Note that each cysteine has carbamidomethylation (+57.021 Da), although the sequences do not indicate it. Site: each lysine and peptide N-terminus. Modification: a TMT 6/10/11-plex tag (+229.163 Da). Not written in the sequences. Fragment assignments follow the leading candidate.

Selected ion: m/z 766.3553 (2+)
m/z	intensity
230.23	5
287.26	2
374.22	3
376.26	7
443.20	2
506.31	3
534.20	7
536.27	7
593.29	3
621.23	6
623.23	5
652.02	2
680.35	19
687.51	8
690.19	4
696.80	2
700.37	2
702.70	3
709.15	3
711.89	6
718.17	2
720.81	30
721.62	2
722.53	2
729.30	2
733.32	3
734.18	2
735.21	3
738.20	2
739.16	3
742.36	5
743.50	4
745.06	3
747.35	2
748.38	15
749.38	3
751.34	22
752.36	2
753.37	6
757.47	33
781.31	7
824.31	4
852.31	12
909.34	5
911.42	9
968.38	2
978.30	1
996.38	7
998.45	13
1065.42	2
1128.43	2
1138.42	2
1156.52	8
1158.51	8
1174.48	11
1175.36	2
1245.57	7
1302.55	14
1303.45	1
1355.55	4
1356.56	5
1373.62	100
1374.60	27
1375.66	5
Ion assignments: 376.26 is y1 +K, 536.27 is y2 +C, 680.35 is y4 +GS, 751.34 is y5 +A, 911.42 is y6 +C, 998.45 is y7 +S, 1158.51 is y8 +C, 1245.57 is y9 +S, 287.26 is b1 +G, 374.22 is b2 +S, 534.20 is b3 +C, 621.23 is b4 +S, 781.31 is b5 +C, 852.31 is b6 +A, 909.34 is b7 +G, 996.38 is b8 +S, 1156.52 is b9 +C, 733.32 is y5-H2O, 1138.42 is b9-H2O, 506.31 is a3, 593.29 is a4, 753.37 is a5, 824.31 is a6, 968.38 is a8, 1128.43 is a9, 757.47 is parent-H2O^2, 752.36 is y5 M+1
Proposed sequence: GSCSCAGSCK (near certain)
Mods: only the fixed ones
Precursor error: -2.2 ppm
Share of listed intensity explained: 42%
Backbone bonds with an ion: 9 of 9
Order taken from the database: none

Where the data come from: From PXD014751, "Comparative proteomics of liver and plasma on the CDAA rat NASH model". Sample: Rattus norvegicus. Conditions of this sample: strain: Han Wistar (RjHan:WI); time: 12 weeks on diet; diet: CDAA and CSAA animals mixed in one TMT plex. The protein sample was treated with trypsin for digestion. Setup: Orbitrap Fusion Lumos, CID. Fragment masses are of low resolution, good to about 0.5 m/z.